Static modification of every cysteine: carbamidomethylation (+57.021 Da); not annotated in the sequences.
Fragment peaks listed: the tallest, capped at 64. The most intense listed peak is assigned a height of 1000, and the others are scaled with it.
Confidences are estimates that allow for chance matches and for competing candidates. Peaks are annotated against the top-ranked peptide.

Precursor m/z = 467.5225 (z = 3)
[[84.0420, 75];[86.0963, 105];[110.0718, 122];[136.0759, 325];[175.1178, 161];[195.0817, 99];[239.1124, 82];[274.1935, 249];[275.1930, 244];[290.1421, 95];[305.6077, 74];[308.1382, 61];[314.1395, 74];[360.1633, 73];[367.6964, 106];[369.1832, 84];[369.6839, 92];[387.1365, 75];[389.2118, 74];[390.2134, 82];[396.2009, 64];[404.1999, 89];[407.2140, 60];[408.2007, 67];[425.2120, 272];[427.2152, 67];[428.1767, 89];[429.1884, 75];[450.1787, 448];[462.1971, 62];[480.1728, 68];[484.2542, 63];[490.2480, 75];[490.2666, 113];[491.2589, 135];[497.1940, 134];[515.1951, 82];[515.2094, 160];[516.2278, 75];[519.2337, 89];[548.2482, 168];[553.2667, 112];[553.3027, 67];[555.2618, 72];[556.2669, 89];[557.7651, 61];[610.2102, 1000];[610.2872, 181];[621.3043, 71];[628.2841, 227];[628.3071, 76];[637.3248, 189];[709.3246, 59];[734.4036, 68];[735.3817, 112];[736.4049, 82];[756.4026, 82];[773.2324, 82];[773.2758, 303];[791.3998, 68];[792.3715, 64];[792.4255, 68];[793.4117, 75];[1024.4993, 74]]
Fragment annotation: y1 at 175.1178, y2 at 290.1421, y3 at 450.1787, y4 at 610.2102, y4(2+) at 305.6077, y5 at 773.2758, y5(2+) at 387.1365, b4 at 428.1767, b5 at 515.2094, b6 at 628.2841, b5-18 at 497.1940, b6-18 at 610.2872, Imm-L/I at 86.0963, Imm-Y at 136.0759
Possible peptides:
  NPTDSLYCCDR | confident, 99%
Formula: C55H85N17O22S2
Theoretical neutral mass: 1399.5496 Da
Mass error: -2.8 ppm
Intensity explained: 42%
Cleavages seen: 7 of 10
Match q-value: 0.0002
Protein: Reversion-inducing cysteine-rich protein with Kazal motifs (RECK, O95980)
Location: 209-219
Residues the ladder does not order: N1-D4

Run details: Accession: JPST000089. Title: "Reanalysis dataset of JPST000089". This sample is of Homo sapiens origin. Fibroblast protein digest analysed without prefractionation on a 2 m monolithic silica C18 capillary column, TripleTOF 5600; searched with ProteinPilot, X!Tandem and Comet against UniProt/Swiss-Prot human, 1% FDR by target-decoy. Experimental condition: strain: TIG-120; material: dermal fibroblast cells. The proteins underwent trypsin digestion. Spectra were acquired on TripleTOF 5600.